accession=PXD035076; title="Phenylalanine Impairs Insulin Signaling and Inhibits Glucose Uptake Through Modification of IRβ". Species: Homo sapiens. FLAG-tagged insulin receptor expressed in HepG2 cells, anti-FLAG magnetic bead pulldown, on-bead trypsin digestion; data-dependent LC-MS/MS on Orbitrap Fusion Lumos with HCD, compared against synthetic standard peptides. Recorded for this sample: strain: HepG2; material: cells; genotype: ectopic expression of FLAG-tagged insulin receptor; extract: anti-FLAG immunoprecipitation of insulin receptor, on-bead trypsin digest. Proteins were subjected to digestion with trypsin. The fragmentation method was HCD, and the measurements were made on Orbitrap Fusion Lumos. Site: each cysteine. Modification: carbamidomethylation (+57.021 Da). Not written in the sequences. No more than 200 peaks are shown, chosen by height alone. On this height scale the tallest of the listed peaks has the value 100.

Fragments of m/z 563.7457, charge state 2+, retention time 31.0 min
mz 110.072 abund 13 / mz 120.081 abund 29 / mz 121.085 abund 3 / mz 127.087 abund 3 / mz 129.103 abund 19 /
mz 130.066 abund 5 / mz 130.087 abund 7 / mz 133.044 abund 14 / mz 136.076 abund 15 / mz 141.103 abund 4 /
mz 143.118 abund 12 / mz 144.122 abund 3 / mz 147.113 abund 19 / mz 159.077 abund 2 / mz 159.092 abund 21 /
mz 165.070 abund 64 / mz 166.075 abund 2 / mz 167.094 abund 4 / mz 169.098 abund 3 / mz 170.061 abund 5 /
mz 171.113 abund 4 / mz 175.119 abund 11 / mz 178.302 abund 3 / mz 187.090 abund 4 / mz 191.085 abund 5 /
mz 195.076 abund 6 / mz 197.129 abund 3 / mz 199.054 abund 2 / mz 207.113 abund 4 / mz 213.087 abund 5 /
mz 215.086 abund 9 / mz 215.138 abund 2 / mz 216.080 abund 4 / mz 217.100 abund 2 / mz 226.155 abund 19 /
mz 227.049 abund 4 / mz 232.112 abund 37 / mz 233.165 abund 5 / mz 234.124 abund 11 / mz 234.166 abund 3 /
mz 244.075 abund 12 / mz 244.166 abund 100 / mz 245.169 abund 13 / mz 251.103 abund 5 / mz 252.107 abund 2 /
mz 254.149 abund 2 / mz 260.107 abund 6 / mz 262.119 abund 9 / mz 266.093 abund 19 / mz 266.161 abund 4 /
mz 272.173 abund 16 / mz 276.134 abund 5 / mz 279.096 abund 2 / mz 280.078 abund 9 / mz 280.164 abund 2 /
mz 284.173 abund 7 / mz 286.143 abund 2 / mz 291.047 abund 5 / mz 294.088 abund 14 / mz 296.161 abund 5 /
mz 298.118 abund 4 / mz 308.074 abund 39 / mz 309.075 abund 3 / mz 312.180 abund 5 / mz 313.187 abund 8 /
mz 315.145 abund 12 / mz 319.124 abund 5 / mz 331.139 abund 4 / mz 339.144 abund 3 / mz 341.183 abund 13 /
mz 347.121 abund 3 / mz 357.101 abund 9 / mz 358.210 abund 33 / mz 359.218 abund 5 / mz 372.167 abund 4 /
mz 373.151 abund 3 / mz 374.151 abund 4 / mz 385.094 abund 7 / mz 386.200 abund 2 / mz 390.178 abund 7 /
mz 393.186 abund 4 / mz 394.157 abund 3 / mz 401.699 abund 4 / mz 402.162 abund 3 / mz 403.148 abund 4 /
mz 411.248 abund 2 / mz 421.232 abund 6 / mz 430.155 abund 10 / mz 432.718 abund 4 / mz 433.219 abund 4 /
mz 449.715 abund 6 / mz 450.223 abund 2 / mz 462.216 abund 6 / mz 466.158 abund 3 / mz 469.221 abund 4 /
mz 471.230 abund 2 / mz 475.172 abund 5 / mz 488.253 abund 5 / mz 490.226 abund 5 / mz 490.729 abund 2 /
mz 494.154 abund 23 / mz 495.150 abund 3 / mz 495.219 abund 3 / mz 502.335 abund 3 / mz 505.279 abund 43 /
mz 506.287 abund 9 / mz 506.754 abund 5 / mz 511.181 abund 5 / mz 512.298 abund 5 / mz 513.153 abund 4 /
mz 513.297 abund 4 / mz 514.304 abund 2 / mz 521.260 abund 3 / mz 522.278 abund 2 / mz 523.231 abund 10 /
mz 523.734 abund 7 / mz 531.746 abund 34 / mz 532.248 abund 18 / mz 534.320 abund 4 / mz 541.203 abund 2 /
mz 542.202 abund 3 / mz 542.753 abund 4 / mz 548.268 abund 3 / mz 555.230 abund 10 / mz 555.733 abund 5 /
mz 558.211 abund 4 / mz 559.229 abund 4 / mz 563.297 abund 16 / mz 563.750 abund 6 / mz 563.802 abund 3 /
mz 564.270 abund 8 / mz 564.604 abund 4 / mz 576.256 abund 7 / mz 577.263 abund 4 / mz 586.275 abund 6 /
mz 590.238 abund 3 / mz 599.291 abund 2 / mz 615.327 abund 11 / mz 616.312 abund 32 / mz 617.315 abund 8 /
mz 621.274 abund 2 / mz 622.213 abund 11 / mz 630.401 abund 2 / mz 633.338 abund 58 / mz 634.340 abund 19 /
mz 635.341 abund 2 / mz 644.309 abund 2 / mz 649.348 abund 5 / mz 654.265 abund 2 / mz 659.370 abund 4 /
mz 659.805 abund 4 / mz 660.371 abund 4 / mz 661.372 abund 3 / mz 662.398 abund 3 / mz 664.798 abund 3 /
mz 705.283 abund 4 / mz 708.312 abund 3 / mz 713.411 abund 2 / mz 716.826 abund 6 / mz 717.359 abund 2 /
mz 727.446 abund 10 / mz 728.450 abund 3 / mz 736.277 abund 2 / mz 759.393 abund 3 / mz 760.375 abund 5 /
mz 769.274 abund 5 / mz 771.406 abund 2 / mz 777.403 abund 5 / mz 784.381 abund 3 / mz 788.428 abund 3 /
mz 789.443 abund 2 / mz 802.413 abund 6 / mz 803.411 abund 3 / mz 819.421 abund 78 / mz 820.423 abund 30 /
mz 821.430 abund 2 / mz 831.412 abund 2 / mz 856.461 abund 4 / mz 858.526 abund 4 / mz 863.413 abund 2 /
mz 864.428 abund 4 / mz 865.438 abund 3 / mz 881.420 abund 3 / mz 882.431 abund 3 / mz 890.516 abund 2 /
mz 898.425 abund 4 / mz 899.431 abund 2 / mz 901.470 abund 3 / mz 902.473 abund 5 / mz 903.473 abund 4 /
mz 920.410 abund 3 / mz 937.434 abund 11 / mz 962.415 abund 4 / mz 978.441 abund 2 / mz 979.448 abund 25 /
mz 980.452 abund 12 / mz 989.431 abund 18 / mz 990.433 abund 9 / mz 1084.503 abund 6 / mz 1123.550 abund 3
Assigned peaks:
120.08 Imm-F
121.09 Imm-F+i
129.10 y1-H2O
130.09 y1-NH3
133.04 Imm-C(cam)
147.11 y1
159.09 Imm-W
226.16 y2-H2O
234.12 int FN-CO
244.08 b2-CH4SO
244.17 y2
245.17 y2+i
262.12 int FN
276.13 int QF
280.08 a2
308.07 b2
309.08 b2+i
315.15 int WQ
319.12 int CW-CO
341.18 y3-NH3
347.12 int CW
358.21 y3
390.18 int QFN
401.70 y6-NH3²⁺
430.16 b3-CH4SO
462.22 int WQF
466.16 a3
488.25 y4-NH3
490.23 y7²⁺
490.73 y7²⁺+i
494.15 b3
505.28 y4
506.29 y4+i
531.75 p-CH4SO²⁺
532.25 p-CH4SO²⁺+i
555.23 p-NH3²⁺
555.73 p-NH3²⁺+i
558.21 b4-CH4SO
576.26 int WQFN
577.26 int WQFN+i
616.31 y5-NH3
617.32 y5-NH3+i
622.21 b4
633.34 y5
634.34 y5+i
635.34 y5+2i
705.28 b5-CH4SO
769.27 b5
819.42 y6
820.42 y6+i
821.43 y6+2i
962.42 y7-NH3
979.45 y7
980.45 y7+i
Peptide call: M[Oxidation]CWQFNPK (0.99)
Chemical formula: C50H71N13O13S2
Theoretical neutral mass: 1125.4736 Da
Backbone bonds with an ion: 7 of 7
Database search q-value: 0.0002
Residues the ladder does not order: none
Further peaks fit a co-eluting peptide: CVNFSFCQDLHHK [z=3] - b2 260.11, y2 284.17, b3 374.15, y3 421.23, y4 534.32, y5 649.35, y6 777.40, y7 937.43, y8 1084.50